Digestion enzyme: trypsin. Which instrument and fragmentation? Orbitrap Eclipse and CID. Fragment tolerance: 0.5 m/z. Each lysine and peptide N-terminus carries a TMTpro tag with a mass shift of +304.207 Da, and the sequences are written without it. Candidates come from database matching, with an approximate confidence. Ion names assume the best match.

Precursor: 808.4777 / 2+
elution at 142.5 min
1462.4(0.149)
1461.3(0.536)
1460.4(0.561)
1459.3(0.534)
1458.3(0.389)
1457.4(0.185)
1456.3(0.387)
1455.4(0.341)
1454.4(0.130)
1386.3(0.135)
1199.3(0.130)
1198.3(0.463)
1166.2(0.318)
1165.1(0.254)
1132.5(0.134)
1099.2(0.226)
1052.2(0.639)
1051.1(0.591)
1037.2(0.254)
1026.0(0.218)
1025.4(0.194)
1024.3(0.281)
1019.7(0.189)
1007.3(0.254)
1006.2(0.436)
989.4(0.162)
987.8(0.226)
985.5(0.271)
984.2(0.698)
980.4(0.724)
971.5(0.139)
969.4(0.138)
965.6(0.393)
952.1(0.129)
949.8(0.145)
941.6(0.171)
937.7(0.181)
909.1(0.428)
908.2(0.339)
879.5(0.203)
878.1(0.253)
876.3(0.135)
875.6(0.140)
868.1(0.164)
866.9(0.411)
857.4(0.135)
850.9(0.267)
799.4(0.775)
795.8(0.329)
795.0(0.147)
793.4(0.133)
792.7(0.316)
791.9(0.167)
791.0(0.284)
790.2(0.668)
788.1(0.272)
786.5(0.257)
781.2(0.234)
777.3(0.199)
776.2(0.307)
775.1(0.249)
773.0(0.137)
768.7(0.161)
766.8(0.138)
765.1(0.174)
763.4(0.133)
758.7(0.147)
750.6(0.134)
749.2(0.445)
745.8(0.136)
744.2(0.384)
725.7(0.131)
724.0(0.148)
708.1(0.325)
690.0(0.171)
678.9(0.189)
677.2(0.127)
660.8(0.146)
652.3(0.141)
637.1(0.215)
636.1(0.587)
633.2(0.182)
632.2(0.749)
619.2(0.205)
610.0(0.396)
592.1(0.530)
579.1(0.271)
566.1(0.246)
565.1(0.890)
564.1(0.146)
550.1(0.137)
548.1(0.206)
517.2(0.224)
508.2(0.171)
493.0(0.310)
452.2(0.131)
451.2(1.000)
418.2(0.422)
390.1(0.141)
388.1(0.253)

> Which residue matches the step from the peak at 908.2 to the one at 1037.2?
The interval measures 129.0 and matches glutamate (E), residue mass 129.0.

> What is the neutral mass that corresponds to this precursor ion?
1614.941 Da, which is the difference m/z − 1.00728 multiplied by 2.

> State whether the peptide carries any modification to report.
No, none to report.

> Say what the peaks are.
451.2 -> y1 +K, 579.1 -> y2 +Q, 708.1 -> y3 +E, 984.2 -> y5 +YI, 493.0 -> y5++, 550.1 -> y6++ +D, 1198.3 -> y7 +V, 418.2 -> b1 +I, 517.2 -> b2 +V, 632.2 -> b3 +D, 908.2 -> b5 +YI, 1037.2 -> b6 +E, 390.1 -> a1, 799.4 -> p-H2O++, 452.2 -> y1 isotope, 633.2 -> b3 isotope, 1199.3 -> y7 isotope

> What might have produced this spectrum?
IVDYIEQK
Probability: 0.90

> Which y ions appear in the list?
y1, y2, y3, y5, y6 and y7.

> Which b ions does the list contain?
b1, b2, b3, b5 and b6.

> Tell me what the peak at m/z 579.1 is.
m/z 579.1 is due to y2, that is, the last 2 residues (QK), charge 1+.